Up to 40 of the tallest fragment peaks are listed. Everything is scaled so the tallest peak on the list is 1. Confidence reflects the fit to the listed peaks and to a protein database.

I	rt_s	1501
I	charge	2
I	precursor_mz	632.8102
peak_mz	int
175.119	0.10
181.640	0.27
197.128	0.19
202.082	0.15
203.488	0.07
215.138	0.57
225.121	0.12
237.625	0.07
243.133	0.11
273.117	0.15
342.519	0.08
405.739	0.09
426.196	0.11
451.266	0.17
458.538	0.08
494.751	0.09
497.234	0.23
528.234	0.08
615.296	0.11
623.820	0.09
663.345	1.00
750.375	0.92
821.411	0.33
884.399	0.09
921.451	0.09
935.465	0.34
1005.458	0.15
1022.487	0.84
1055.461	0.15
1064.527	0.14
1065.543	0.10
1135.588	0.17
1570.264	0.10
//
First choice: ELSNASPDYIR
Match probability: 99%
Chemical formula: C54H85N15O20
Calculated monoisotopic mass: 1263.6095 Da
Backbone bonds with an ion: 7 of 10
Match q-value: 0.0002
Protein match: Protein transport protein SEC24 (SEC24, P40482)
Residues: 173-183
Taxon: Saccharomyces cerevisiae
Neutral mass: 1263.606 Da
Termini: one end was not made by the enzyme
Residues the ladder does not order: E1-L2, P7-D8, Y9-I10
Explained peaks:
y1 +R	175.12
y3 +YI	451.27
y5 +PD	663.35
y6 +S	750.38
y7 +A	821.41
y8 +N	935.47
y9 +S	1022.49
b2 +EL	243.13
y9-NH3	1005.46
b2-H2O	225.12
b4-H2O	426.20
b5-H2O	497.23
a2	215.14
int SN	202.08
int SNA	273.12

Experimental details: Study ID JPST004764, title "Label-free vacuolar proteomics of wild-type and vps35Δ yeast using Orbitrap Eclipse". Sample origin: Saccharomyces cerevisiae. The study asks which proteins, especially retromer cargoes, accumulate in the vacuole when the retromer subunit Vps35 is missing. Vacuoles were isolated from wild-type and vps35 deletion budding yeast grown to stationary phase and compared by label-free proteomics. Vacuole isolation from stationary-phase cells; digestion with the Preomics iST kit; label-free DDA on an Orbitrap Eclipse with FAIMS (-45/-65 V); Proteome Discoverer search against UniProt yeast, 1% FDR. The sample: strain: BY4741; material: isolated vacuoles; genotype: wild type; time: stationary phase. For digestion, trypsin was used. How were the spectra acquired? On Orbitrap Eclipse, using HCD.